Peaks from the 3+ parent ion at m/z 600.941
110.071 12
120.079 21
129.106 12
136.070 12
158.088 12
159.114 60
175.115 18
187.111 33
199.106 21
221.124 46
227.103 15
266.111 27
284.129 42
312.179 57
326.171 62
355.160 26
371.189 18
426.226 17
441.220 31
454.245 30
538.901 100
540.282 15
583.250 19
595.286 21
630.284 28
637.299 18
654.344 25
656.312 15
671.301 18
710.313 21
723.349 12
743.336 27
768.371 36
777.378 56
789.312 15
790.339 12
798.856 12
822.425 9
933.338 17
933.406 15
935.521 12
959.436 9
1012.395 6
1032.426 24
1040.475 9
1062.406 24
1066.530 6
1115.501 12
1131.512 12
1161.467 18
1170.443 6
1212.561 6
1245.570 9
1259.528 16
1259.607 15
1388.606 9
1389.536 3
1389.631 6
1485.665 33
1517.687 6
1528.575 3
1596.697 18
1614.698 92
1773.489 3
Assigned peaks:
y2 +HR 312.179
y3 +E 441.220
y4 +V 540.282
y5 +N 654.344
y6 +C(gsh) 1062.406
y7 +V 1161.467
y10 +GAV 1388.606
y12 +PE 1614.698
y12^3+ 538.901
b2 +SV 187.111
y5-NH3 637.299
y12-H2O 1596.697
y12-H2O^2+ 798.856
a2 159.114
internal VPE 326.171
internal PEGA 355.160
Imm-H 110.071
Possible peptides:
1. SVPEGAVVC(gsh)NVEHR (90%)
Modified residues: glutathionylation on C9; Theoretical neutral mass: 1799.7931 Da; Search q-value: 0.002; Observed mass: 1799.801 Da

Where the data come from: The study looks for phosphoproteins that act downstream of SnRK2 protein kinases in abscisic acid (ABA) signalling in the moss Physcomitrella patens. Phosphoproteomes of a SnRK2 quadruple knockout mutant were measured by label-free LC-MS/MS, presumably alongside wild type. Enzymatic digestion was performed using trypsin. Measurements were performed with TripleTOF 5600 as the instrument.